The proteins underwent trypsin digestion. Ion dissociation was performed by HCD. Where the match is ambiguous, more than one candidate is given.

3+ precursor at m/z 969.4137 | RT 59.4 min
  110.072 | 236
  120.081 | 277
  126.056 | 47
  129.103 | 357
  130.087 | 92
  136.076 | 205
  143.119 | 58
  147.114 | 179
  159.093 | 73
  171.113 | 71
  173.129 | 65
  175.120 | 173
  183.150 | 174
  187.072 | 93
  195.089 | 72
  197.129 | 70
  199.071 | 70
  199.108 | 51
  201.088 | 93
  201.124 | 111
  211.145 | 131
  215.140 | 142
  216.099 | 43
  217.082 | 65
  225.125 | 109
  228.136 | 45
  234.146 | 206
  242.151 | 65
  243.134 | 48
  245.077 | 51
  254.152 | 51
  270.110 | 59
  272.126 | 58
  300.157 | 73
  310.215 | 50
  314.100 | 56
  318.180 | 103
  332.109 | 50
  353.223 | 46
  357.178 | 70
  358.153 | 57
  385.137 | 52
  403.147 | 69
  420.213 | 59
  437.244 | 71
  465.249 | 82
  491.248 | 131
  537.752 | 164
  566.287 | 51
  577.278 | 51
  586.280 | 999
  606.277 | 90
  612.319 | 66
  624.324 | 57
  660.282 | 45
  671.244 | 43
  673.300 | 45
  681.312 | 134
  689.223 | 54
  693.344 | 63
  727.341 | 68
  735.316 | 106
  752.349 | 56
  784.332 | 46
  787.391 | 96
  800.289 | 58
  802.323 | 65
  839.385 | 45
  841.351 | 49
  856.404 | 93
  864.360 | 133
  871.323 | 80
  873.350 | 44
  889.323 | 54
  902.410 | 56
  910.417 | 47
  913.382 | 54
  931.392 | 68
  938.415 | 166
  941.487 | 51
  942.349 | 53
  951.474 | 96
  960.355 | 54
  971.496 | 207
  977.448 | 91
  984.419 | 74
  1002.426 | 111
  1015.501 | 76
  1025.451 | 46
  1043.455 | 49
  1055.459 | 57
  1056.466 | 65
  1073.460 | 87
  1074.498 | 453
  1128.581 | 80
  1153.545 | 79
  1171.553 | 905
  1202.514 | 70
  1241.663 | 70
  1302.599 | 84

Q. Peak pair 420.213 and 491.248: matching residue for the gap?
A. The spacing of 71.035 matches alanine (A), whose residue mass is 71.037.

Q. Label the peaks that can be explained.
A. 147.114 [y(1)], 234.146 [y(2)], 420.213 [y(4)], 491.248 [y(5)], 606.277 [y(6)], 735.316 [y(7)], 864.360 [y(8)], 977.448 [y(9)], 1074.498 [y(10)], 537.752 [y(10)(2+)], 1171.553 [y(11)], 586.280 [y(11)(2+)], 1302.599 [y(12)], 201.124 [b(2)], 673.300 [b(6)], 931.392 [b(8)], 1002.426 [b(9)], 1073.460 [b(10)], 1202.514 [b(11)], 129.103 [y(1)-H2O], 130.087 [y(1)-NH3], 1153.545 [y(11)-H2O], 577.278 [y(11)-H2O(2+)], 784.332 [b(7)-H2O], 913.382 [b(8)-H2O], 984.419 [b(9)-H2O], 1055.459 [b(10)-H2O], 173.129 [a(2)], 183.150 [int(PL-CO)], 187.072 [int(AD)], 199.071 [int(DT-H2O)], 201.088 [int(EA)], 211.145 [int(PL)], 215.140 [int(LE-CO)], 217.082 [int(DT)], 225.125 [int(LE-H2O)], 243.134 [int(LE)], 245.077 [int(DE)], 272.126 [int(EAA)], 314.100 [int(DTD-H2O)], 332.109 [int(DTD)], 403.147 [int(ADTD)], 437.244 [int(PPLE)], 566.287 [int(PPLEE)], 681.312 [int(PPLEED)], 1056.466 [b(10)-H2O 13C]

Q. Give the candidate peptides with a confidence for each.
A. LSIDEDEEAAEADTDMPPLEEDAGESK [99%]

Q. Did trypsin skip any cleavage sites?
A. None present.

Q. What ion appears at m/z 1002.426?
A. m/z 1002.426: b(9), the first 9 residues (LSIDEDEEA), charge 1+.